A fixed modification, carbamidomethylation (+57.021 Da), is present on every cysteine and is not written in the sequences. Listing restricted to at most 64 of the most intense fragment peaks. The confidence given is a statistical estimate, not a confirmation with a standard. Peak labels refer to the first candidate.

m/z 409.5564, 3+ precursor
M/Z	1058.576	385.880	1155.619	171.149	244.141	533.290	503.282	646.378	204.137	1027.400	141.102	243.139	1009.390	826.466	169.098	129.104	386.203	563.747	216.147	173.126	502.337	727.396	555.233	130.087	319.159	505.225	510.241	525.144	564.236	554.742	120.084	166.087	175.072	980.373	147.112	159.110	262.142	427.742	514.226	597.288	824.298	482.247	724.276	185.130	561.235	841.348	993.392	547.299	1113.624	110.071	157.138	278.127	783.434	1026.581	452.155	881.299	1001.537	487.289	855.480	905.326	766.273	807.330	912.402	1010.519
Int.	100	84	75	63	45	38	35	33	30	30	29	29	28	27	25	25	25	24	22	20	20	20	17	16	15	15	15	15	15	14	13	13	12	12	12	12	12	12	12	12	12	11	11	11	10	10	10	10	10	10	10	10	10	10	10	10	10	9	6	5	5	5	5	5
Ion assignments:
147.112,y1+ +K
262.142,y2+ +D
533.290,y5+ +ASL
646.378,y6+ +L
783.434,y7+ +H
427.742,y8++ +A
1001.537,y9+ +F
1058.576,y10+ +G
1155.619,y11+ +P
385.880,y11+++
169.098,b2+ +AP
129.104,y1-H2O+
130.087,y1-NH3+
141.102,a2+
110.071,imm H
First choice: APGFAHLASLDK
Est. probability: 0.99
Other contenders: none found
Molecular formula: C56H87N15O16
Monoisotopic mass: 1225.6455 Da
Share of listed intensity explained: 38%
Bond coverage: 9 of 11
Protein: NADH dehydrogenase [ubiquinone] iron-sulfur protein 2, mitochondrial (NDUFS2, Q0MQG3)
Position in protein: 426-437
Residues the ladder does not order: A8-L10

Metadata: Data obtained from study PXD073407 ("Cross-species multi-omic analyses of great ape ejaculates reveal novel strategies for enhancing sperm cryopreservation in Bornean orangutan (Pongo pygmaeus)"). Organisms in this study: Pan troglodytes and Pongo pygmaeus. Conditions of this sample: material: sperm cells. The proteins had been digested by trypsin. What were the spectra measured on? Orbitrap Fusion.